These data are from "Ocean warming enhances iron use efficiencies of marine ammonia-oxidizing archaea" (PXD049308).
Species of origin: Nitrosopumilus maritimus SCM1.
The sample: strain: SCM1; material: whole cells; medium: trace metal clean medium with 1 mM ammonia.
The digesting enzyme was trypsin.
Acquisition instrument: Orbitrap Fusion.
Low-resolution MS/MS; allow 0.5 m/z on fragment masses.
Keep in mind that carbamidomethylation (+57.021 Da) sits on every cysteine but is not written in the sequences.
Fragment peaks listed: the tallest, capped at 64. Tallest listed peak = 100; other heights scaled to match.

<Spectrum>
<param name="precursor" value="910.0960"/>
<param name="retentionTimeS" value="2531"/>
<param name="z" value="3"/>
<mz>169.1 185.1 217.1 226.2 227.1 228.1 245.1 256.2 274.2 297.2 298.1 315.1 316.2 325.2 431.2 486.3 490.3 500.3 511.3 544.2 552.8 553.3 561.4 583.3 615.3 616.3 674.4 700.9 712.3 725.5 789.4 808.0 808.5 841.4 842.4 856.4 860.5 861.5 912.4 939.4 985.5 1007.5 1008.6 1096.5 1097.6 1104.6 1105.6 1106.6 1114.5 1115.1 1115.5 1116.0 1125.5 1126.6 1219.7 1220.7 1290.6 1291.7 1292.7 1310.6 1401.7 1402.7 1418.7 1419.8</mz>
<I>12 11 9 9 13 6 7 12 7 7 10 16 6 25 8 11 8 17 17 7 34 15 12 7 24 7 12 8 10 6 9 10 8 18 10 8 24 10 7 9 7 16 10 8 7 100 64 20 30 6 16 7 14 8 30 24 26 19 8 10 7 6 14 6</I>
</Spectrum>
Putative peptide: TTAPEPQMEEPVQADPFADLADEVK, 0.99
Modified residues: none
Molecular formula: C118H182N28O44S
Monoisotopic mass: 2727.2585 Da
Explained intensity: 59%
Bonds covered: 16 of 24
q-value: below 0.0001
Peak annotations:
490.3 → y4
561.4 → y5
674.4 → y6
789.4 → y7
860.5 → y8
1007.5 → y9
1104.6 → y10
552.8 → y10²⁺
1219.7 → y11
1290.6 → y12
1418.7 → y13
808.0 → y15²⁺
1115.1 → y20²⁺
274.2 → b3
500.3 → b5
725.5 → b7
856.4 → b8
985.5 → b9
1114.5 → b10
1310.6 → b12
1401.7 → y13-NH3
700.9 → y13-H2O²⁺
185.1 → b2-H2O
256.2 → b3-H2O
1096.5 → b10-H2O
1008.6 → y9 iso1
1105.6 → y10 iso1
1220.7 → y11 iso1
1402.7 → y13-NH3 iso1
1419.8 → y13 iso1